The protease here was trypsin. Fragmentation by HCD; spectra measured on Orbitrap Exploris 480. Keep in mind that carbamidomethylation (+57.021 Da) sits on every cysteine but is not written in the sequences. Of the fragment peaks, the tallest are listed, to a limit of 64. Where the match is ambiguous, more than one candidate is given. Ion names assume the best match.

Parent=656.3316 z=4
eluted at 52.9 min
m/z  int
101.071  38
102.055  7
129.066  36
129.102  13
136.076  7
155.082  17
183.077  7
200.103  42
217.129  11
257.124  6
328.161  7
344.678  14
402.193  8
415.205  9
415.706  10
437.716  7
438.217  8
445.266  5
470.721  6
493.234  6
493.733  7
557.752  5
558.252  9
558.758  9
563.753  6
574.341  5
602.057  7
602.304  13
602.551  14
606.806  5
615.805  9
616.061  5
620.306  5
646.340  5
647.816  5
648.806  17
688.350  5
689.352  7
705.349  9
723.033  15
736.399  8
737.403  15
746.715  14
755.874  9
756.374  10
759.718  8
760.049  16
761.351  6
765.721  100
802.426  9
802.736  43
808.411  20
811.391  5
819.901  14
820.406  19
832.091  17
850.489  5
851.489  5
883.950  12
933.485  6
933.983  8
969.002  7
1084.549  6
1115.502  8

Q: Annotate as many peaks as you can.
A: y3 (445.266) | y5 (688.350) | y5²⁺ (344.678) | y6²⁺ (402.193) | y7²⁺ (470.721) | y9²⁺ (563.753) | y11²⁺ (648.806) | y12²⁺ (705.349) | y13²⁺ (755.874) | y14²⁺ (819.901) | y15²⁺ (883.950) | y16²⁺ (933.485) | y17²⁺ (969.002) | y17³⁺ (646.340) | y18³⁺ (689.352) | y19³⁺ (723.033) | y20³⁺ (746.715) | y21³⁺ (765.721) | y22³⁺ (808.411) | y23³⁺ (832.091) | b2 (129.066) | b3 (200.103) | b4 (328.161) | y14-NH3²⁺ (811.391) | a2 (101.071) | int(AQG) (257.124) | immonium E (102.055) | y13²⁺ 13C (756.374) | y14²⁺ 13C (820.406) | y16²⁺ 13C (933.983)

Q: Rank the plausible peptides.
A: GAAQGATEAVKQTLGLGEHDQDNRR (secure)

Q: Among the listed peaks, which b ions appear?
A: b2, b3 and b4.

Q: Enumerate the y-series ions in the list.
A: y3, y5, y6, y7, y9, y11, y12, y13, y14, y15, y16, y17, y18, y19, y20, y21, y22 and y23.

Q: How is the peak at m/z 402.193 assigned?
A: The ion y6²⁺ accounts for m/z 402.193: the last 6 residues (DQDNRR), charge 2+.